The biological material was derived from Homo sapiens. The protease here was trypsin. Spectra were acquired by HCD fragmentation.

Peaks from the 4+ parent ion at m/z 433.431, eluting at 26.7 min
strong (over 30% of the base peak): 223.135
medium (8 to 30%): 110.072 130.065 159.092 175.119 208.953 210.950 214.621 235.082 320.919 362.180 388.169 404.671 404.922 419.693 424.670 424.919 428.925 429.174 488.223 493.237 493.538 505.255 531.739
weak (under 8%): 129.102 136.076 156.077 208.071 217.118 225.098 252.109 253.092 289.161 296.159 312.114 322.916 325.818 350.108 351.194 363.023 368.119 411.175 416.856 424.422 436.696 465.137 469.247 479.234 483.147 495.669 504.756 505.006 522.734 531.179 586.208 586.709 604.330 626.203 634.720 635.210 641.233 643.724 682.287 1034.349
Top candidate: N[Deamidated]HDDWSHDYDNRR
Chance of being right: 90%
PTMs: deamidation on N1 | Formula: C71H95N25O27 | Calculated monoisotopic mass: 1729.6829 Da | Share of listed intensity explained: 65% | Cleavages seen: 11 of 12 | Protein match: RNA-binding protein 7 (RBM7, Q9Y580) | Location: 241-253
Annotated peaks: {"immonium H": 110.072, "immonium Y": 136.076, "immonium W": 159.092, "y1": 175.119, "y3-NH3²⁺": 214.621, "y3²⁺": 223.135, "a2": 225.098, "b2-H2O": 235.082, "b2": 253.092, "y7³⁺": 325.818, "b3-H2O": 350.108, "y5²⁺": 362.180, "b3": 368.119, "y12⁴⁺": 404.671, "y12⁴⁺ iso1": 404.922, "int WSH": 411.175, "y9³⁺": 416.856, "y6²⁺": 419.693, "parent-H2O⁴⁺": 428.925, "parent-NH3⁴⁺": 429.174, "b4-H2O": 465.137, "b4": 483.147, "y7²⁺": 488.223, "y11³⁺": 493.538, "b8-H2O²⁺": 495.669, "y8-H2O²⁺": 522.734, "int HDYD": 531.179, "y8²⁺": 531.739, "b9²⁺": 586.208, "b9²⁺ iso1": 586.709, "b10-H2O²⁺": 634.720, "b10-NH3²⁺": 635.210, "b10²⁺": 643.724, "y10²⁺": 682.287}